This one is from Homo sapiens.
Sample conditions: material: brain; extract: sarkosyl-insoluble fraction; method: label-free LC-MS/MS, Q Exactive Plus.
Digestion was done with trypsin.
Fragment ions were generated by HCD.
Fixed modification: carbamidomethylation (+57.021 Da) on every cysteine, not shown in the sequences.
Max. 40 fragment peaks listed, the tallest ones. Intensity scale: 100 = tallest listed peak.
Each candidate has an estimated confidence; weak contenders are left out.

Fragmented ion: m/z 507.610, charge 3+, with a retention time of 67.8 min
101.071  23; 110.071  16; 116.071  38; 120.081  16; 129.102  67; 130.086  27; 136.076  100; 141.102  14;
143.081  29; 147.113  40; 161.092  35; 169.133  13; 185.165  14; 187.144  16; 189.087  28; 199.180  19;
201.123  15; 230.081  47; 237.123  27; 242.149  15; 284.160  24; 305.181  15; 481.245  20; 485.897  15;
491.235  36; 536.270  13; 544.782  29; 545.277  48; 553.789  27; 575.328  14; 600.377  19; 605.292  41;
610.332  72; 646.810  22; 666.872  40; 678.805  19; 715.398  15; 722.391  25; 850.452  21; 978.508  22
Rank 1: STILQQQFNRTGK
Assignment confidence: 99%
Mods: none | Formula: C65H109N21O21 | Explained intensity: 53% | Bond coverage: 9 of 12 | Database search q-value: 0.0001 | Source protein: Talin-2 (TLN2, Q9Y4G6) | Position in protein: 432-444 | Observed mass: 1519.808 Da | Order not shown by the fragments: S1-T2, N9-R10, T11-G12
Fragment ions: immonium Q = 101.071, immonium F = 120.081, y1-H2O = 129.102, y1-NH3 = 130.086, y1 = 147.113, a2 = 161.092, b2 = 189.087, internal-LQ = 242.149, b3-H2O = 284.160, y3 = 305.181, y8-NH3^2 = 481.245, y9-H2O^2 = 544.782, y9-NH3^2 = 545.277, y9^2 = 553.789, y5 = 575.328, y10^2 = 610.332, y11^2 = 666.872, y6 = 722.391, y7 = 850.452, y8 = 978.508